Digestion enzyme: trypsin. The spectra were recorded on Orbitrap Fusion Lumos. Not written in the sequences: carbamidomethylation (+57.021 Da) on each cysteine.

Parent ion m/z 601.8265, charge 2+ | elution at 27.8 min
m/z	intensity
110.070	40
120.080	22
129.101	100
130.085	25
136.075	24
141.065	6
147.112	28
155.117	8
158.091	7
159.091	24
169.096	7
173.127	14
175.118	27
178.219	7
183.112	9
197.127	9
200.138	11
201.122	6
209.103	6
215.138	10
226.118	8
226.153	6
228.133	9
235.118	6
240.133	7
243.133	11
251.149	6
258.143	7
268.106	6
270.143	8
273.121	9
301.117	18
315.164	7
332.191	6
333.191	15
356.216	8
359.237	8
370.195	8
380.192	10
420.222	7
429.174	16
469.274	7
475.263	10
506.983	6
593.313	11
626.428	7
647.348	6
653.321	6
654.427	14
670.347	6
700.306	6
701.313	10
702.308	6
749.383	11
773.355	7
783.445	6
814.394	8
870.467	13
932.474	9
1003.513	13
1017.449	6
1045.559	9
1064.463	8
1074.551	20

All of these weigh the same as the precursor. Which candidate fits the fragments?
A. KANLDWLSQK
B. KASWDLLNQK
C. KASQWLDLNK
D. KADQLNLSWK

KADQLNLSWK, choice D.

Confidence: near certain
Peak identities: y1-H2O 129.101; y1-NH3 130.085; y1 147.112; imm W 159.091; b2-NH3 183.112; b2 200.138; b5-NH3++ 270.143; b3 315.164; y2 333.191; y3 420.222; internal QLNL 469.274; precursor-NH3++ 593.313; y5 647.348; b6-NH3 653.321; b6 670.347; b8 870.467; y8 1003.513; y9 1074.551